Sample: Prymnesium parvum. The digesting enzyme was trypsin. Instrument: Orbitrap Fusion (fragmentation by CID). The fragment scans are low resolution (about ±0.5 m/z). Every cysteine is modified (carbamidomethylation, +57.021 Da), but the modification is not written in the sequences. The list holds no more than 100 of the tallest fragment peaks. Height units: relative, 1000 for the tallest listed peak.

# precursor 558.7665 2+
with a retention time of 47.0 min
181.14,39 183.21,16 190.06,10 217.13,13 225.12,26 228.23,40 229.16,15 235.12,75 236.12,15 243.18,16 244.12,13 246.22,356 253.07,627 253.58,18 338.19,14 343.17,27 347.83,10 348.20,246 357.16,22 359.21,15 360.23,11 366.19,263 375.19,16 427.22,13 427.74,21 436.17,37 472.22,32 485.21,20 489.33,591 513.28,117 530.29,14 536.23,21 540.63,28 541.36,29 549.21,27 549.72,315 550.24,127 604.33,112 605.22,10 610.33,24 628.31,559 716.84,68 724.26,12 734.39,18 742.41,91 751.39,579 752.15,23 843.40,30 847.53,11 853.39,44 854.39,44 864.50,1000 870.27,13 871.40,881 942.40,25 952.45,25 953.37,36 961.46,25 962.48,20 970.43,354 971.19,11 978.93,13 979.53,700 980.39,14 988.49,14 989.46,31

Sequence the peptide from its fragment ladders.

Neutral mass 1115.518 Da (precursor m/z 558.7665, 2+).

Stepping through the y ions from the C-terminus, beginning from water plus a proton (19.018):
y2 246.22: +227.20 = possibly A + R, or K/Q + V, or L/I + N (order not shown)
y4 489.33: +243.11 = possibly D + K/Q, or E + N, or G + W, or R + S (order not shown)
y5 604.33: +115.00 = D
y6 751.39: +147.06 = F
y7 864.50: +113.11 = L/I
y8 979.53: +115.03 = D
Step from the final y ion to the whole peptide (MH+): 137.00 = H

Reading from the N-terminal end, the b series starts at a proton (1.007):
b2 253.07: +252.06 = possibly D + H (order not shown)
b3 366.19: +113.12 = L/I
b4 513.28: +147.09 = F
b5 628.31: +115.03 = D
b6 742.41: +114.10 = N
b7 871.40: +128.99 = E
b8 970.43: +99.03 = V
The whole peptide (MH+ - H2O) lies 128.09 above the last b ion, matching K/Q

The peptide assignment is HDIFDNEVK, for which the calculated mass is 1115.525 Da. Telling L from I or K from Q takes more than these masses.

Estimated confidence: high, 99%
Fragment ions: {"225.12": "a2", "228.23": "y2-H2O", "235.12": "b2-H2O", "246.22": "y2", "253.07": "b2", "348.20": "b3-H2O", "357.16": "y3-H2O", "366.19": "b3", "472.22": "y4-NH3", "489.33": "y4", "513.28": "b4", "549.72": "prec-H2O++", "604.33": "y5", "605.22": "y5 iso1", "610.33": "b5-H2O", "628.31": "b5", "742.41": "b6", "751.39": "y6", "843.40": "a7", "853.39": "b7-H2O", "864.50": "y7", "871.40": "b7", "942.40": "a8", "952.45": "b8-H2O", "953.37": "b8-NH3", "961.46": "y8-H2O", "970.43": "b8", "979.53": "y8", "980.39": "y8 iso1"}